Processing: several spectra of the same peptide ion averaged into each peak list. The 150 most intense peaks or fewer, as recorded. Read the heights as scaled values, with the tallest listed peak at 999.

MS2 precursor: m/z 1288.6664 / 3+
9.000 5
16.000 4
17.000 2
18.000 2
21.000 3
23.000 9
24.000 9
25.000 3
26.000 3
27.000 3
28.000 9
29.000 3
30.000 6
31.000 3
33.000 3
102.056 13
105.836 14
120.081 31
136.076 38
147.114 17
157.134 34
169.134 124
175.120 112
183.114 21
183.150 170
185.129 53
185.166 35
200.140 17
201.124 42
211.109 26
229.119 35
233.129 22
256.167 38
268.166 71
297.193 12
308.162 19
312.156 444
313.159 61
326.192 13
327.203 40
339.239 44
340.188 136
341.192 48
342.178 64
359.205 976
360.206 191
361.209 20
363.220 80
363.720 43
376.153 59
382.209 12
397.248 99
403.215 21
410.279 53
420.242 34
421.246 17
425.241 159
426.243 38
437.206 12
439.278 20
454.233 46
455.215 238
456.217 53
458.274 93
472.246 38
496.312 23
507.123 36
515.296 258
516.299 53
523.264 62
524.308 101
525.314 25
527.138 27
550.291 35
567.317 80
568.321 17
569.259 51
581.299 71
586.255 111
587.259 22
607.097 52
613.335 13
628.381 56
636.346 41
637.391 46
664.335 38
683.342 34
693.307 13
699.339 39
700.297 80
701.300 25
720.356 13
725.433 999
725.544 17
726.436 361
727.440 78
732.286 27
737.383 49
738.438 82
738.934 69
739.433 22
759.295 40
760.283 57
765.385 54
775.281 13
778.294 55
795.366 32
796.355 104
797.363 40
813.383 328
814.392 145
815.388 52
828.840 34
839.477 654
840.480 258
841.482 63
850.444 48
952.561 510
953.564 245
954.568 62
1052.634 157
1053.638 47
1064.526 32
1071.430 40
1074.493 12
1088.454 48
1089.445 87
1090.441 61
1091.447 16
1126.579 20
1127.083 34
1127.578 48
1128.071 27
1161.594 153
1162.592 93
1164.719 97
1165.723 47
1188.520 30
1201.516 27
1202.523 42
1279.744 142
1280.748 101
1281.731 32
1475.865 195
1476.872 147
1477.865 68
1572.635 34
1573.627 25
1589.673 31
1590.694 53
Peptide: GNKGVISKINPIEDM(+15.99)PYDENGTPVDIVLNPLGVPSR - 0.90
Modifications: oxidation on M15
Share of listed intensity explained: 67%
Protein: DNA-directed RNA polymerase subunit beta (rpoB, P0A8V2)
Taxon: Escherichia coli
Residues whose order the peaks leave open: G1-M15, P16-T22, P23-V24, I26-V27, P34-S35
Ion assignments:
* 725.433 = y7+
* 359.205 = y3+
* 839.477 = y8+
* 952.561 = y9+
* 312.156 = PVD internal
* 726.436 = y7+ isotope
* 840.480 = y8+ isotope
* 515.296 = y5+
* 953.564 = y9+ isotope
* 455.215 = PIED internal
* 1475.865 = y14+
* 360.206 = y3+ isotope
* 425.241 = PVDI internal
* 1476.872 = y14+ isotope
* 1279.744 = y12+
* 340.188 = PIE internal
* 175.120 = y1+
* 1280.748 = y12+ isotope
* 524.308 = PVDIV internal
* 1164.719 = y11+
* 458.274 = y4+
* 738.438 = y14++
* 363.220 = y7++
* 727.440 = y7+ 2nd isotope
* 268.166 = PLG internal
* 738.934 = y14++ isotope
* 1477.865 = y14+ 2nd isotope
* 342.178 = y3-NH3+
* 841.482 = y8+ 2nd isotope
* 954.568 = y9+ 2nd isotope
* 313.159 = PVD internal isotope
* 376.153 = PYD internal
* 628.381 = y6+
* 456.217 = PIED internal isotope
* 516.299 = y5+ isotope
* 341.192 = y3-H2O+
* 1127.578 = y21++ 2nd isotope
* 1165.723 = y11+ isotope
* 637.391 = PVDIVL internal
* 454.233 = NPIE internal
* 363.720 = y7++ isotope
* 201.124 = IS internal
* 327.203 = VLN internal
* 426.243 = PVDI internal isotope
* 136.076 = imm(Y)
* 229.119 = DI internal
* 1127.083 = y21++ isotope
* 420.242 = y8++
* 1281.731 = y12+ 2nd isotope
* 1128.071 = y21++ 3rd isotope
* 525.314 = PVDIV internal isotope
* 739.433 = y14++ 2nd isotope
* 183.114 = IS-H2O internal
* 361.209 = y3+ 2nd isotope
* 1126.579 = y21++
* 102.056 = imm(E)
* 382.209 = NPLG internal

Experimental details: The specimen is from Escherichia coli. For these spectra the fragmentation method was HCD.